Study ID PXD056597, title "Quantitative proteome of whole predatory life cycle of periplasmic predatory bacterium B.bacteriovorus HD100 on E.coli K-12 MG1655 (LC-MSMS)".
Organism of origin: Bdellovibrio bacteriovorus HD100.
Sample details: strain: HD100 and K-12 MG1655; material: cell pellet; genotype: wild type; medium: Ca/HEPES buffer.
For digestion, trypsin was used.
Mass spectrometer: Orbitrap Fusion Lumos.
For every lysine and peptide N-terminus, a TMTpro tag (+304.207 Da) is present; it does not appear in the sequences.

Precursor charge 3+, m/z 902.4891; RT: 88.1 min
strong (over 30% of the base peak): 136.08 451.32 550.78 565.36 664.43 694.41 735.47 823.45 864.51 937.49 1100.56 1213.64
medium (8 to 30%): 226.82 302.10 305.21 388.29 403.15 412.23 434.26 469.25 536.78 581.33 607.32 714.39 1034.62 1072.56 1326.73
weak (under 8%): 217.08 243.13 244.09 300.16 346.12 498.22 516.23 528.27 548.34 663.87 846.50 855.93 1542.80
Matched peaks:
- 451.32: y1 +K
- 565.36: y2 +N
- 664.43: y3 +V
- 735.47: y4 +A
- 864.51: y5 +E
- 1034.62: y7 +GL
- 434.26: b1 +E
- 581.33: b2 +F
- 694.41: b3 +L
- 823.45: b4 +E
- 937.49: b5 +N
- 1100.56: b6 +Y
- 1213.64: b7 +L
- 1326.73: b8 +L
- 1542.80: b10 +TD
- 548.34: y2-NH3
- 846.50: y5-H2O
- 1072.56: a6
- 217.08: TD internal
- 243.13: LE internal
- 244.09: EN internal
- 300.16: EGL internal
- 302.10: DEG internal
- 346.12: TDE internal
- 403.15: TDEG internal
- 136.08: immonium Y
- 305.21: intact tag
Best candidate: EFLENYLLTDEGLEAVNK (0.99)
Chemical formula: C110[13C]14H195N23[15N]4O39 | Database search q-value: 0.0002 | Source protein: Maltose/maltodextrin-binding periplasmic protein (malE, P0AEX9) | Protein positions: 304-321 | Measured neutral mass: 2704.445 Da